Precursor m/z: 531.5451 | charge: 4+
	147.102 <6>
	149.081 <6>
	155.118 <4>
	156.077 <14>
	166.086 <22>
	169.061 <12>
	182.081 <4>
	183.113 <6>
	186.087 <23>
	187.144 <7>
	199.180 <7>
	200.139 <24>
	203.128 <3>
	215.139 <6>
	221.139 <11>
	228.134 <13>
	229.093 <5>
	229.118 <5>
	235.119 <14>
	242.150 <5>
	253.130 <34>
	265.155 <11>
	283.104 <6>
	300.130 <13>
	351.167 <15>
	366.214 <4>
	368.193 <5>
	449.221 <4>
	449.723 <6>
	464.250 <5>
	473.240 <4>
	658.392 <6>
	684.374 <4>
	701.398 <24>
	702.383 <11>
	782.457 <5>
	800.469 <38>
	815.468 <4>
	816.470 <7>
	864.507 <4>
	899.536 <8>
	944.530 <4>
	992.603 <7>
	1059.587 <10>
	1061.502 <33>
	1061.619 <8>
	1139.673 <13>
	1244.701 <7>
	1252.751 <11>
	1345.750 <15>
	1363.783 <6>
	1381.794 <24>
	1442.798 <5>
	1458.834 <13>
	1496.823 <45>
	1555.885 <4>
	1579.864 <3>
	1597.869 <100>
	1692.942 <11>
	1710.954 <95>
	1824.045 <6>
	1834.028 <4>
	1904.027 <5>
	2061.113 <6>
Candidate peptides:
1) ANNILTDELFKRTIQLPH [0.99]
PTMs: none; Formula: C95H155N27O28; Theoretical neutral mass: 2122.1535 Da; Explained intensity: 60%; Backbone bonds with an ion: 13 of 17; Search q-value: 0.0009; From protein: Toll-like receptor 10 (TLR10, Q9BXR5); Position in protein: 356-373; Observed mass: 2122.151 Da
Assignments: 156.077 (y1), 169.061 (b2-NH3), 186.087 (b2), 187.144 (internal-LT-CO), 200.139 (internal-NI-CO), 215.139 (internal-LT), 228.134 (internal-NI), 229.093 (internal-NN), 235.119 (y2-H2O), 242.150 (internal-IQ), 253.130 (y2), 283.104 (b3-NH3), 300.130 (b3), 366.214 (y3), 864.507 (y7), 992.603 (y8), 1139.673 (y9), 1252.751 (y10), 1363.783 (y11-H2O), 1381.794 (y11), 1496.823 (y12), 1579.864 (y13-H2O), 1597.869 (y13), 1692.942 (y14-H2O), 1710.954 (y14), 1824.045 (y15)

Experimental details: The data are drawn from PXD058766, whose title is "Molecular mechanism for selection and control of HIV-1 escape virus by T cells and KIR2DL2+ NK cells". Organisms in this study: Homo sapiens and Human immunodeficiency virus 1. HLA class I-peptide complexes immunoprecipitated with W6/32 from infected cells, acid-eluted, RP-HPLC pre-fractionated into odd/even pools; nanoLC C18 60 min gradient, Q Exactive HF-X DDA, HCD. Conditions of this sample: strain: CD4.221-C*12:02; material: B lymphoblastoid cells; treatment: HIV-1 NL4-3 PolV472A infection; genotype: virus Pol V472A mutant; time: 3 days post infection; extract: HLA class I peptides (W6/32 immunoprecipitation); fraction: even fraction pool. Digestion: none; peptides measured without protease treatment.